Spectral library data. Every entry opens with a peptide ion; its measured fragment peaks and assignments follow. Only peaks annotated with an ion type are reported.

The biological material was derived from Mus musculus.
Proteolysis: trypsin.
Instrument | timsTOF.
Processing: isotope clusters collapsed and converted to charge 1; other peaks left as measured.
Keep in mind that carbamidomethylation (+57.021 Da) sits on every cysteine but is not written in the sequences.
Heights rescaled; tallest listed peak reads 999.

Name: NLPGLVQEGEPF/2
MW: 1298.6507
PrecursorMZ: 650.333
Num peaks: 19
101.071 47 Q immonium
102.055 43 E immonium
120.081 192 F immonium
166.086 65 y1
200.139 220 a2
228.134 108 b2
263.139 999 y2
268.165 111 internal LPG
325.187 15 b3
341.219 29 internal LVQ
357.176 19 internal VQE
367.234 82 internal PGLV
382.210 14 b4
444.171 44 internal QEGE
467.297 12 a5
478.266 27 b5-NH3
495.293 72 b5
594.358 17 b6
624.336 41 internal PGLVQE
Match confidence: 99%